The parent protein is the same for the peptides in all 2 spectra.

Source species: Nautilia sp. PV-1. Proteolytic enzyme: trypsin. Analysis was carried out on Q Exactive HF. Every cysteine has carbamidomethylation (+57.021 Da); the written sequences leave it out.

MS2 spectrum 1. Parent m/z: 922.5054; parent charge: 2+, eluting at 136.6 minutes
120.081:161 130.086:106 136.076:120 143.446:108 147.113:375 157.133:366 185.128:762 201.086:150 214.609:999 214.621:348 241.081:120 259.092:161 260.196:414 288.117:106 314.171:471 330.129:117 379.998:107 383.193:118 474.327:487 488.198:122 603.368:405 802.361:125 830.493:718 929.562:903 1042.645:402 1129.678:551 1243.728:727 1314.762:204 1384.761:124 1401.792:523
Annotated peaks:
| m/z | ion |
|---|---|
| 147.113 | y1 +K |
| 260.196 | y2 +I |
| 474.327 | y4 +TI |
| 603.368 | y5 +E |
| 830.493 | y7 +NI |
| 929.562 | y8 +V |
| 1042.645 | y9 +L |
| 1129.678 | y10 +S |
| 1243.728 | y11 +N |
| 1314.762 | y12 +A |
| 1401.792 | y13 +S |
| 185.128 | b2 +LA |
| 314.171 | b3 +E |
| 802.361 | b8 |
| 130.086 | y1-NH3 |
| 1384.761 | y13-NH3 |
| 157.133 | a2 |
| 201.086 | internal-AE |
| 241.081 | internal-EE-H2O |
| 259.092 | internal-EE |
| 288.117 | internal-ESA |
| 330.129 | internal-AEE |
ID: LAEESANSLVNIETIIK
Match confidence: 99%

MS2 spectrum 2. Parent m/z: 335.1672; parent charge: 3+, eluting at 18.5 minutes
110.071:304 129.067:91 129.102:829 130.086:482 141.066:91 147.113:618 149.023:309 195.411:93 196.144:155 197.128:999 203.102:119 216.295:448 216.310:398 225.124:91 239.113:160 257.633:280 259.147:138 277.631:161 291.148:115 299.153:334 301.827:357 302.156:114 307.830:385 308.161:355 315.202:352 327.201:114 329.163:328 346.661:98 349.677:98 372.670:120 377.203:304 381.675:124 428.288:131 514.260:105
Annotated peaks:
| m/z | ion |
|---|---|
| 147.113 | y1 +K |
| 377.203 | y3 +TE |
| 514.260 | y4 +H |
| 257.633 | y4++ |
| 308.161 | y5++ +T |
| 381.675 | y6++ +M[+15.9949] |
| 129.102 | y1-H2O |
| 130.086 | y1-NH3 |
| 299.153 | y5-H2O++ |
| 349.677 | y6-CH4SO++ |
| 372.670 | y6-H2O++ |
| 225.124 | b2-NH3 |
| 329.163 | precursor-H2O+++ |
| 110.071 | imm. H |
ID: QLM[+15.9949]THTEK
Match confidence: 99%

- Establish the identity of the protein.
  Mcp-domain signal transduction protein (NAMH_0441, B9L8A2, Nautilia profundicola).

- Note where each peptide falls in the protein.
  LAEESANSLVNIETIIK (265-281), QLMTHTEK (345-352).

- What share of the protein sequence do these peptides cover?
  Coverage 6% (25/390 residues).